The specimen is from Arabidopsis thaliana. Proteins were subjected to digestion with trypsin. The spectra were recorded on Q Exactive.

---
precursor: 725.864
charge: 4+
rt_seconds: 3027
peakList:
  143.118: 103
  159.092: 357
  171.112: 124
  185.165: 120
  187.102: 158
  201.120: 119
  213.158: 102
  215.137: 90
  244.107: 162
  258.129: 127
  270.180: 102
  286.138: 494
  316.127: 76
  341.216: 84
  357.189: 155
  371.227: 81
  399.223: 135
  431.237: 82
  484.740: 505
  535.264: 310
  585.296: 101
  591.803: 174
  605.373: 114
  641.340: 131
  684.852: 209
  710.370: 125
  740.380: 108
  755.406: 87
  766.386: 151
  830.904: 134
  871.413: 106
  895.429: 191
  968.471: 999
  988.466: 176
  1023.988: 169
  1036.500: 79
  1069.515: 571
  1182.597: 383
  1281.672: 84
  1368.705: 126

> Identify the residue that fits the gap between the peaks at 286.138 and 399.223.
The separation is 113.085, consistent with leucine or isoleucine (L/I) at residue mass 113.084.

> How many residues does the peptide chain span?
25 amino acid residues.

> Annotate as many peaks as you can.
431.24 (y3); 740.38 (y6); 871.41 (y7); 968.47 (y8); 484.74 (y8^2); 1069.52 (y9); 535.26 (y9^2); 1182.60 (y10); 591.80 (y10^2); 1281.67 (y11); 641.34 (y11^2); 1368.71 (y12); 684.85 (y12^2); 766.39 (y13^2); 830.90 (y14^2); 895.43 (y15^2); 988.47 (y16^2); 1023.99 (y17^2); 286.14 (b3); 399.22 (b4); 585.30 (b5); 755.41 (b7); 371.23 (a4); 143.12 (int GI-CO); 171.11 (int GI); 185.17 (int IV-CO); 213.16 (int IV); 215.14 (int IT); 244.11 (int WG); 270.18 (int GIV); 316.13 (int WE); 341.22 (int GIVA); 357.19 (int LWG); 159.09 (imm. W)

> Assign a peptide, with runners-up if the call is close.
GDLLWGIVAWEEYSVITPMTHAHFK
Certainty: near certain, 99%
Close rivals: none